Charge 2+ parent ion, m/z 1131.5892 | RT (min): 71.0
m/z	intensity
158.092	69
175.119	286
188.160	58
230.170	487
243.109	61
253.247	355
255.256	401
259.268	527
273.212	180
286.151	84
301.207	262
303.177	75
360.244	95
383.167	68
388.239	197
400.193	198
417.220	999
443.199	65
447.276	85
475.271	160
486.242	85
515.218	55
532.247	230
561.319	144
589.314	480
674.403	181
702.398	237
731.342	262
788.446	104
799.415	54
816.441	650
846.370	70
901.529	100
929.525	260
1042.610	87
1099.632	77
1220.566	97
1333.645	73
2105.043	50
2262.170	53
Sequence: [TMT6plex]-ASSNLNLLGFGINAENNQR at M+1 (fairly high)
PTMs: a TMT 6/10/11-plex tag on the N-terminus; Calculated mass: 2260.1763 Da; Share of listed intensity explained: 73%; Precursor neutral mass: 2261.164 Da (M+1 peak); Order not shown by the fragments: F10-N13, A14-N16
Matched peaks:
158.092	69	y1-NH3
175.119	286	y1
188.160	58	?
230.170	487	intact tag
243.109	61	internal-NQ
253.247	355	?
255.256	401	?
259.268	527	?
273.212	180	a1
286.151	84	y2-NH3
301.207	262	b1
303.177	75	y2
360.244	95	a2
383.167	68	?
388.239	197	b2
400.193	198	y3-NH3
417.220	999	y3
443.199	65	?
447.276	85	a3
475.271	160	b3
486.242	85	?
515.218	55	?
532.247	230	?
561.319	144	a4
589.314	480	b4
674.403	181	a5
702.398	237	b5
731.342	262	y6
788.446	104	a6
799.415	54	b6-NH3
816.441	650	b6
846.370	70	?
901.529	100	a7
929.525	260	b7
1042.610	87	b8
1099.632	77	b9
1220.566	97	?
1333.645	73	?
2105.043	50	?
2262.170	53	?

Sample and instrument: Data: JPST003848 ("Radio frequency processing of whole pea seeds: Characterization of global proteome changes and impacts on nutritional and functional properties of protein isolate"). The sample was prepared from Lathyrus oleraceus subsp. oleraceus. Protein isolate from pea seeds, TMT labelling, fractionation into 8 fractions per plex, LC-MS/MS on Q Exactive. The sample: material: seed protein isolate. Digestion was done with trypsin. Instrument = Q Exactive.